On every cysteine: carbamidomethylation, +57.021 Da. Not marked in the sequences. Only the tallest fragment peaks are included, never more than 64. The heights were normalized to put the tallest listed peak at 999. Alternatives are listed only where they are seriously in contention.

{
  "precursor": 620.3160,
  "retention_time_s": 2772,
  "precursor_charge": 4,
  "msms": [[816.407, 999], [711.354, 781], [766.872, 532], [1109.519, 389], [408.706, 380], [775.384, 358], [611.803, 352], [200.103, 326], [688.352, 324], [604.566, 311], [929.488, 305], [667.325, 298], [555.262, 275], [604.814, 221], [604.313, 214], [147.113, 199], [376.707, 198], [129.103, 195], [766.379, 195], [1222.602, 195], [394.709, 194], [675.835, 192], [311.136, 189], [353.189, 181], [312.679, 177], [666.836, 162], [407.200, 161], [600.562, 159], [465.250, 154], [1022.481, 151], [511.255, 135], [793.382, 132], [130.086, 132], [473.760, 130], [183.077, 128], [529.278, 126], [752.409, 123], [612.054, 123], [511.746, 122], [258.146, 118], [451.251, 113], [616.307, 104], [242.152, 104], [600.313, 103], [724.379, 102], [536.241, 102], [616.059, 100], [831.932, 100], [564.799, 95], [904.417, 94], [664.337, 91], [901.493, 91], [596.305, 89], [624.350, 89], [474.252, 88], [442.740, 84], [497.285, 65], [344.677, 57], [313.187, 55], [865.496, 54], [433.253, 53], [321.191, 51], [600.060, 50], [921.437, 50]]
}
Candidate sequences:
- M(+15.99)GIRVDQLQAQLSTQEKEMEK: 0.99
Modified residues: oxidation on M1
Chemical formula: C102H176N30O37S2
Share of listed intensity explained: 81%
From protein: Calcium-binding and coiled-coil domain-containing protein 2 (CALCOCO2, Q13137)
Protein's organism: Homo sapiens
Measured neutral mass: 2477.235 Da
Residues the ladder does not order: M1-R4, V5-D6, M19-E20
Interpreted peaks: {"y1": 147.113, "y3": 407.200, "y4": 536.241, "y5": 664.337, "y6": 793.382, "y7": 921.437, "y8": 1022.481, "y8++": 511.746, "y9": 1109.519, "y9++": 555.262, "y10": 1222.602, "y10++": 611.803, "y11++": 675.835, "y12++": 711.354, "y13++": 775.384, "y14++": 831.932, "b4": 474.252, "b6": 688.352, "b6++": 344.677, "b7": 816.407, "b7++": 408.706, "b8": 929.488, "b8++": 465.250, "b9++": 529.278, "b10++": 564.799, "y1-H2O": 129.103, "y1-NH3": 130.086, "y2-H2O": 258.146, "y7-NH3": 904.417, "y11-H2O++": 666.836, "y11-NH3++": 667.325, "y13-H2O++": 766.379, "y13-NH3++": 766.872, "b6-CH4SO": 624.350, "b7-CH4SO": 752.409, "b8-CH4SO": 865.496, "a8": 901.493, "precursor-CH4SO++++": 604.313, "precursor-NH3++++": 616.059, "internal QA": 200.103, "internal QL": 242.152, "internal LQA": 313.187, "precursor-CH4SO++++ 13C": 604.566, "precursor-CH4SO++++ 13C2": 604.814, "precursor-NH3++++ 13C": 616.307}

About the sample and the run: The sample derives from Homo sapiens. Protein cleavage by trypsin. Precursors were fragmented using HCD.